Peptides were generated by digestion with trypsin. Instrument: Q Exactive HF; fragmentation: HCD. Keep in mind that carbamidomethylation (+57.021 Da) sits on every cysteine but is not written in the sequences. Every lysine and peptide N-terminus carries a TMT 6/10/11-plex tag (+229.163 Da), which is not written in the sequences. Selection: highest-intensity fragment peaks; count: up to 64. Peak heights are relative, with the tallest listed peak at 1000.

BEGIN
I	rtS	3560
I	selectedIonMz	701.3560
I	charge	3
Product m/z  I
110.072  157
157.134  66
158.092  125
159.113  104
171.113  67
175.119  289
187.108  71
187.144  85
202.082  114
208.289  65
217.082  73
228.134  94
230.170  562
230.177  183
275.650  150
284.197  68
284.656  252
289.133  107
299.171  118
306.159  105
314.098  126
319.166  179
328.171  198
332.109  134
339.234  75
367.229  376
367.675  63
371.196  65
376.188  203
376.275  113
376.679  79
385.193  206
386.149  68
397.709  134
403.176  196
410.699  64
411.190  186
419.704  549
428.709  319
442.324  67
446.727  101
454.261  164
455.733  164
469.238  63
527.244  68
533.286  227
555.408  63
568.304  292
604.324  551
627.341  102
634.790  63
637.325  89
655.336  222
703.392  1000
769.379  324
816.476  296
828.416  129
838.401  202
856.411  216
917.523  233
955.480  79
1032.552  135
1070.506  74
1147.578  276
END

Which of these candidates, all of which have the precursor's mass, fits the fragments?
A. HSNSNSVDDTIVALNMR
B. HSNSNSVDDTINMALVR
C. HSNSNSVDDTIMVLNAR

Option A. The number of matched b and y ions is 21 for A, 18 for B and 18 for C.

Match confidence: high
Ion assignments:
m/z 703.392: y(6)
m/z 230.170: whole tag
m/z 604.324: y(5)
m/z 419.704: b(6)-H2O++
m/z 367.229: b(1)
m/z 769.379: b(5)
m/z 428.709: b(6)++
m/z 816.476: y(7)
m/z 568.304: b(3)
m/z 175.119: y(1)
m/z 1147.578: y(10)
m/z 284.656: b(3)++
m/z 917.523: y(8)
m/z 533.286: y(4)
m/z 655.336: b(4)
m/z 856.411: b(6)
m/z 385.193: b(5)++
m/z 376.188: b(5)-H2O++
m/z 838.401: b(6)-H2O
m/z 328.171: b(4)++
m/z 403.176: y(3)-NH3
m/z 319.166: b(4)-H2O++
m/z 454.261: b(2)
m/z 110.072: Imm-H
m/z 275.650: b(3)-H2O++
m/z 1032.552: y(9)
m/z 332.109: internal-DDT
m/z 828.416: a(6)
m/z 314.098: internal-DDT-H2O
m/z 158.092: y(1)-NH3
m/z 299.171: internal-ALN
m/z 202.082: internal-SN
m/z 289.133: y(2)-NH3
m/z 306.159: y(2)
m/z 159.113: internal-SV-CO
m/z 627.341: a(4)
m/z 228.134: internal-LN
m/z 637.325: b(4)-H2O
m/z 955.480: b(7)
m/z 376.679: b(5)-NH3++
m/z 339.234: a(1)
m/z 1070.506: b(8)
m/z 217.082: internal-DT
m/z 187.108: internal-SV
m/z 284.197: internal-IVA
m/z 527.244: b(8)-NH3++
m/z 171.113: internal-VA
m/z 469.238: b(7)-H2O++
m/z 634.790: b(10)-H2O++